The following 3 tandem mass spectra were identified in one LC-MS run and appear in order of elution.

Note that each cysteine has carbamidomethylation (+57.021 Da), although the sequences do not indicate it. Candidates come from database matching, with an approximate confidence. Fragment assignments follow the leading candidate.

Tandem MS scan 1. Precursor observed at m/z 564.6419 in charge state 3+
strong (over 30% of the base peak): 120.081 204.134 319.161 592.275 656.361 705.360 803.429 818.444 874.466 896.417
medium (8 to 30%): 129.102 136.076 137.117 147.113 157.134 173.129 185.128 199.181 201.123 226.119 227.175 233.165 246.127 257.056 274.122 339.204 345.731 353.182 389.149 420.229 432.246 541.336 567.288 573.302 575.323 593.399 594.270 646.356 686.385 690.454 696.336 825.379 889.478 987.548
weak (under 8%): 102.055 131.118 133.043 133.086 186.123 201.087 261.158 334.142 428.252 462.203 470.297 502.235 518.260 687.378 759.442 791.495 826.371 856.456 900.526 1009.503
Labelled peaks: 120.081 imm. F, 129.102 y1-H2O, 133.043 imm. C(cam), 147.113 y1, 157.134 internal-LA-CO, 185.128 internal-LA, 186.123 y2-H2O, 199.181 internal-LL-CO, 201.123 a2, 204.134 y2, 227.175 internal-LL, 246.127 internal-LC-CO, 274.122 internal-LC, 319.161 y3, 334.142 internal-ADF, 339.204 b3-H2O, 353.182 y6 2+, 389.149 internal-CLD, 428.252 internal-KLAD, 432.246 y4, 470.297 b4, 502.235 internal-LCLD, 541.336 b5, 567.288 y10-H2O 2+, 592.275 y5, 656.361 b6, 687.378 b12 2+, 705.360 y6, 803.429 b7, 818.444 y7, 856.456 b8-H2O, 874.466 b8, 889.478 y8, 987.548 b9
Ranked matches:
* DLKLADFALLCLDGK [secure, 99%]
Bonds covered: 11 of 14

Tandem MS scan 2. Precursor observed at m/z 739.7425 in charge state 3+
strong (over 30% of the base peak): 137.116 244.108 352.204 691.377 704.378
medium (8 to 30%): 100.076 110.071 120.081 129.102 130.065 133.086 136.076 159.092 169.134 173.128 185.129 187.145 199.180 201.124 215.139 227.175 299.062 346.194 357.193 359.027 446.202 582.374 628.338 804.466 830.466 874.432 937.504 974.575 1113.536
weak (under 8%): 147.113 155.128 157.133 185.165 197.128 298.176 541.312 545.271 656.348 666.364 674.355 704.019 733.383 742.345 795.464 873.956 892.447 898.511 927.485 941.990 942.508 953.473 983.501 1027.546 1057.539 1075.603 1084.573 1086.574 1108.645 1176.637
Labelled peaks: 129.102 y1-H2O, 136.076 imm. Y, 147.113 y1, 159.092 imm. W, 244.108 b2, 346.194 y6 2+, 357.193 b3, 446.202 internal-PANY, 541.312 b5, 545.271 internal-PANYV, 628.338 b6, 674.355 y6-NH3, 691.377 y6, 804.466 y7, 974.575 y9, 1075.603 y10
Ranked matches:
* GWLLASLDGQTTGLIPANYVK [probable, 90%]
Bonds covered: 9 of 20

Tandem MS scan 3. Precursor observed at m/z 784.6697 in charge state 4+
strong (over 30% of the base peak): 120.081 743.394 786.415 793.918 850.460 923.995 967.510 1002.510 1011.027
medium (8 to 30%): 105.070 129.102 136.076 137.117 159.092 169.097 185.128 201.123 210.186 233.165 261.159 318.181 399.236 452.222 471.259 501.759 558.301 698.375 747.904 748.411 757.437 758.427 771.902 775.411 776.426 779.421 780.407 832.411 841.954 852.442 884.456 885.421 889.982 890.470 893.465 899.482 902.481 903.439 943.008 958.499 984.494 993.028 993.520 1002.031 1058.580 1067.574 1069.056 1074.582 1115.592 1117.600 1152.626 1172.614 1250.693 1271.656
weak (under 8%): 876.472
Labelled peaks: 120.081 imm. F, 136.076 imm. Y, 201.123 internal-LS, 233.165 a2, 261.159 b2, 318.181 b3, 399.236 internal-ERL, 743.394 y12 2+, 780.407 precursor-NH3 4+, 793.918 y13 2+, 832.411 b8, 841.954 y14-NH3 2+, 850.460 y14 2+, 885.421 b9-H2O, 903.439 b9, 923.995 y15 2+, 958.499 y16-H2O 2+, 967.510 y16 2+, 984.494 b10-H2O, 1002.031 y17-H2O 2+, 1002.510 b10, 1011.027 y17 2+, 1067.574 y18 2+, 1115.592 b11, 1152.626 y20 2+, 1250.693 y22 2+, 1271.656 b13-H2O
Ranked matches:
* LFGASCPVAVLSSFLTPERLPYQEAVQR [probable, 90%]
Bonds covered: 12 of 27

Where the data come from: Sample species: Homo sapiens. Experimental condition: material: prostate tissue, FFPE radical prostatectomy; extract: whole cell protein extract, FASP digest; method: super-SILAC spike-in, SAX fractionation, Q Exactive. Protein digestion was performed with trypsin. The data were collected using HCD fragmentation.